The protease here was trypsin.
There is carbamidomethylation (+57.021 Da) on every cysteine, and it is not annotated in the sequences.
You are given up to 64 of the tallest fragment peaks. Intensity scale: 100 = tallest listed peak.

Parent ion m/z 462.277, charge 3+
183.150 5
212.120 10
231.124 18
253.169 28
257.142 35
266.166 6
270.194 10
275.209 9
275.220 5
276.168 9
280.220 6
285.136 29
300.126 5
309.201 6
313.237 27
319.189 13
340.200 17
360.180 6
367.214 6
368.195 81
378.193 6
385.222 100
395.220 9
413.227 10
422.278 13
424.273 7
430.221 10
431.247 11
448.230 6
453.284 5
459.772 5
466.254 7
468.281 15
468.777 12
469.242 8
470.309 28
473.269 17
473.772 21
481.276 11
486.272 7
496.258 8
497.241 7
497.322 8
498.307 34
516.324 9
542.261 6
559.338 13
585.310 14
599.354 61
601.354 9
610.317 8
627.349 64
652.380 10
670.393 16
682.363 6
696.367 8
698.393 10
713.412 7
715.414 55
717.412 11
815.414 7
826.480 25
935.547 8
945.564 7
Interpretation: IRDLEAKHFKK, probability 0.99
PTMs: none
Molecular formula: C63H105N19O16
Calculated monoisotopic mass: 1383.7987 Da
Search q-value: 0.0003
Observed mass: 1383.809 Da
Stretches of unproven order: I1-R2
Marked peaks: 385.222 is b3, 368.195 is b3-NH3, 627.349 is b5, 599.354 is a5, 257.142 is int. HF-CO, 498.307 is b4, 285.136 is int. HF, 470.309 is a4, 253.169 is b2-NH3, 826.480 is b7, 473.269 is b8-H2O^2+, 670.393 is a6, 559.338 is y4, 422.278 is y3, 481.276 is b4-NH3, 698.393 is b6, 270.194 is b2, 275.209 is y2, 610.317 is b5-NH3, 367.214 is b3-H2O